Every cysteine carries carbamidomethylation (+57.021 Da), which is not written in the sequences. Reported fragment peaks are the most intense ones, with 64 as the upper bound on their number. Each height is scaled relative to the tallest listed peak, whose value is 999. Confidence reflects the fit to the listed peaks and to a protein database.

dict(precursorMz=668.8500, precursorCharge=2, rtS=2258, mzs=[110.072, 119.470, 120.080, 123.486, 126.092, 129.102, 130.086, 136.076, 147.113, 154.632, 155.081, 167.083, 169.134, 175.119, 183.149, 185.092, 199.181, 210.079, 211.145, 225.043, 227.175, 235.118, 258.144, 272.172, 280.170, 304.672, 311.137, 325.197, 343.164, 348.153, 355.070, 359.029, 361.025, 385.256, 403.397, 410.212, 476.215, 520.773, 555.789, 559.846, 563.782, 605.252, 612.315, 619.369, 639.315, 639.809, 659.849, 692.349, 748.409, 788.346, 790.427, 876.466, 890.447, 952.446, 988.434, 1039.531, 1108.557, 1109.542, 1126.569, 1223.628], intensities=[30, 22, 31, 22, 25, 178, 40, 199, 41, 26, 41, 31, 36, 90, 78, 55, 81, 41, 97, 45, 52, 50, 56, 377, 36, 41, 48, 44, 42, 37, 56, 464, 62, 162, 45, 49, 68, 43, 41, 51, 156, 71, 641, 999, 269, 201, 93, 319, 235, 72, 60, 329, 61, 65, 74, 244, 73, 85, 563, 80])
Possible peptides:
- LPSYQEPHLPR 90%
Modified residues: none
Molecular formula: C61H93N17O17
Calculated mass: 1335.6935 Da
Mass error: -6.0 ppm
Cleavages seen: 9 of 10
From protein: MAGUK p55 subfamily member 2 (MPP2, Q14168)
Protein's organism: Homo sapiens
Residues whose order the peaks leave open: P7-H8
Fragment ions: {"y5": 619.369, "y10^2+": 612.315, "y9": 1126.569, "y2": 272.172, "y7": 876.466, "y8": 1039.531, "y6": 748.409, "immonium Y": 136.076, "y3": 385.256, "y9^2+": 563.782, "b2": 211.145, "p-18^2+": 659.849, "y1": 175.119, "y9-17": 1109.542, "y10": 1223.628, "a2": 183.149, "y9-18": 1108.557, "int. PSYQ": 476.215, "b8": 952.446, "int. PS": 185.092, "int. PH": 235.118, "int. PSY": 348.153, "b3-18": 280.170, "int. PS-18": 167.083, "immonium H": 110.072}

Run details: The sample was obtained from Homo sapiens. The fragments were produced by HCD.